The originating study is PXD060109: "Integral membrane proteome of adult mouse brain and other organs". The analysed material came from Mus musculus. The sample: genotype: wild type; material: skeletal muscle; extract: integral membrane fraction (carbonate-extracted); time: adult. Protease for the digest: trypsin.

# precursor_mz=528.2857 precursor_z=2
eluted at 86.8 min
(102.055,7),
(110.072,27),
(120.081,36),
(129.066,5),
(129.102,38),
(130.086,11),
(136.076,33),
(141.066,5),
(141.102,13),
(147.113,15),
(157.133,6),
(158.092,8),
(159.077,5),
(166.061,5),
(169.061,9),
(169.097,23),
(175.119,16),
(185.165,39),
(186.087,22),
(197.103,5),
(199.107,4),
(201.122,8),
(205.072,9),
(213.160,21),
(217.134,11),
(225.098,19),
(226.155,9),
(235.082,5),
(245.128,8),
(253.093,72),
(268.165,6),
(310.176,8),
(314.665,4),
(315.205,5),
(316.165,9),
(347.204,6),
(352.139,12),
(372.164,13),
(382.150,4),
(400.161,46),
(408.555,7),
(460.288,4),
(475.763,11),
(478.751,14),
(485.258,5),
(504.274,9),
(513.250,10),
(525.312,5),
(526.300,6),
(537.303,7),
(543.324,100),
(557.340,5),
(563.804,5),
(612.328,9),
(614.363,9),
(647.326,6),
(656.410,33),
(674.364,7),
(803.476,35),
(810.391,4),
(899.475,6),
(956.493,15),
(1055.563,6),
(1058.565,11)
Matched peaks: 129.102 (a2); 136.076 (imm(Y)); 110.072 (imm(H)); 956.493 (y9); 147.113 (y1); 478.751 (y9^2); 130.086 (y1-NH3); 226.155 (a3); 310.176 (y2); 674.364 (y6); 537.303 (y5); 1055.563 (parent); 899.475 (y8); 647.326 (b7)
Interpretation: VGPQHAGVYK
Chance of being right: 95%
Mods: none
Formula: C48H74N14O13
Cleavages seen: 7 of 9
Protein: Striated muscle-specific serine/threonine-protein kinase (Speg, Q62407)
Protein positions: 1255-1264
Organism: Mus musculus
Observed mass: 1054.557 Da
Peptide ends: one end was not made by the enzyme
Order not shown by the fragments: P3-Q4, A6-G7